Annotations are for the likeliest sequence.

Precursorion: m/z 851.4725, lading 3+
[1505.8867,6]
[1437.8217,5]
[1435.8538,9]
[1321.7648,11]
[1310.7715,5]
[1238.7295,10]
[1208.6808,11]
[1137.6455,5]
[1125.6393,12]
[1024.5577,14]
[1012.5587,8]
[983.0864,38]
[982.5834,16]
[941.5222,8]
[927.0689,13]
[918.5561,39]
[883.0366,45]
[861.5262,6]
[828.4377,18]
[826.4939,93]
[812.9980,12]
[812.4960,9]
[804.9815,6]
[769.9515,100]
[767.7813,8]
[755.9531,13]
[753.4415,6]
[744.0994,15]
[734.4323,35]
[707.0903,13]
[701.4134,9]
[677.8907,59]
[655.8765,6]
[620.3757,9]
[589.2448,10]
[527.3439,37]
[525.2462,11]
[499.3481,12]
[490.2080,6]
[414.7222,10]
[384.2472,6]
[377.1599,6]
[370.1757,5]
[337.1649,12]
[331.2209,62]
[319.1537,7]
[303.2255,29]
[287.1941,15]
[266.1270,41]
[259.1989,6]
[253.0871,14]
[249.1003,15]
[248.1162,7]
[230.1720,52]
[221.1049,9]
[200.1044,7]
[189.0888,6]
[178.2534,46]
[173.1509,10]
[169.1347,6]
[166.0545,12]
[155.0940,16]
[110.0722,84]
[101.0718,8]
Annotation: imm Q (101.0718), imm H (110.0722), y1+ (166.0545), y2-CH4SO+ (189.0888), int AQ (200.1044), whole tag (230.1720), y2+ (253.0871), int QH (266.1270), a1+ (303.2255), b1+ (331.2209), int AQH (337.1649), a3+ (499.3481), y5-CH4SO+ (525.2462), b3+ (527.3439), y5+ (589.2448), b7++ (620.3757), b8++ (677.8907), b9++ (734.4323), b5+ (753.4415), b10++ (769.9515), b11++ (826.4939), int PEK[TMT6plex]ED (828.4377), b12++ (883.0366), b13++ (918.5561), int PEK[TMT6plex]EDL (941.5222), b14++ (982.5834), b14++ M+1 (983.0864)
Possible peptides: {"[TMT6plex]-TPVPEK[TMT6plex]EDLALLAQHQASM[Oxidation]": 0.98}
Mods: a TMT 6/10/11-plex tag on the N-terminus, a TMT 6/10/11-plex tag on K6 and oxidation on M19 | Calculated monoisotopic mass: 2551.3722 Da | Intensity explained: 70% | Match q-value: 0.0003 | Source protein: Precorrin-4 C11-methyltransferase (Dhaf_1298, B8G236) | Residues: 151-169 | Neutral mass: 2551.396 Da | Termini: one end was not made by the enzyme | Stretches of unproven order: P2-V3, P4-E5, K6-E7, H15-A17

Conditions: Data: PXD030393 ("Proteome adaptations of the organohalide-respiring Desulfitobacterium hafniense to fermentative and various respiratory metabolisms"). Biological source: Desulfitobacterium hafniense DCB-2. Sample details: strain: DCB-2; material: cells; extract: OFF-Gel peptide fraction; fraction: 03. Enzyme used for proteolysis: trypsin. MS/MS on Orbitrap Fusion Lumos, fragmentation by HCD.